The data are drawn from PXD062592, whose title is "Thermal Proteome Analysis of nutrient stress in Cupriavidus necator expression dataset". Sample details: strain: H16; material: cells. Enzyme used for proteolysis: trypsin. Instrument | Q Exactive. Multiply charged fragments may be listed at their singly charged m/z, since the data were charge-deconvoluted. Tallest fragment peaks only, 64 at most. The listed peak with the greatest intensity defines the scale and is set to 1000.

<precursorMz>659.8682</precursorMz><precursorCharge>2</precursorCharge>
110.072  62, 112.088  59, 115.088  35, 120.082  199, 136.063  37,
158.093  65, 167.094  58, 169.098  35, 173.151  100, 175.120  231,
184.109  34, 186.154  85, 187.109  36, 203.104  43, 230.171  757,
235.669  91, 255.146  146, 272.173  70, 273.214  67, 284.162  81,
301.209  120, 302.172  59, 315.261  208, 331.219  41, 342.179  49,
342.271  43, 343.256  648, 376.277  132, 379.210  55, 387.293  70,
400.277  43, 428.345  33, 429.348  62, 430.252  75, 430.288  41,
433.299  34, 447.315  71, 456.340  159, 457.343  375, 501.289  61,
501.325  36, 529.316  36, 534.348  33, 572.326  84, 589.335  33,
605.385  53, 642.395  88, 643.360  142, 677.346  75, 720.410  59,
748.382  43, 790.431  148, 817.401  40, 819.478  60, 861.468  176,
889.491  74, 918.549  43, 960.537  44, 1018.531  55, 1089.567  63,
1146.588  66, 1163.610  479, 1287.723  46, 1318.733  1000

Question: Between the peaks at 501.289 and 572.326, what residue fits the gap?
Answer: A difference of 71.037 is observed; it matches alanine (A), residue mass 71.037.

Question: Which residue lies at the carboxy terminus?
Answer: Arginine, symbol R.

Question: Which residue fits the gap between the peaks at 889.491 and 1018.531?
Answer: The observed gap, 129.040, agrees with the residue mass of glutamate (E), 129.043.

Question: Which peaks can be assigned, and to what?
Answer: 175.120 [y1 +R] | 272.173 [y2 +P] | 529.316 [y5 +AVS] | 889.491 [y9] | 1018.531 [y10 +E] | 301.209 [b1 +(tmt)-A] | 430.252 [b2 +E] | 501.289 [b3 +A] | 572.326 [b4 +A] | 643.360 [b5 +A] | 790.431 [b6 +F] | 861.468 [b7 +A] | 960.537 [b8 +V] | 158.093 [y1-NH3] | 255.146 [y2-NH3] | 342.179 [y3-NH3] | 273.214 [a1] | 1318.733 [p] | 284.162 [internal-VSP] | 112.088 [Imm-R-NH3] | 120.082 [Imm-F] | 230.171 [intact tag]

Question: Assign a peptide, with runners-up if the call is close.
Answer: (tmt)-AEAAAFAVSPR, 0.99

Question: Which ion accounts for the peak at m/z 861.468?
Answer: m/z: 861.468 | Ion: b7 | Description: the first 7 residues (AEAAAFA), charge 1+

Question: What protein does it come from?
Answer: Metalloprotease PmbA (pmbA, Q0K887), residues 145 to 155.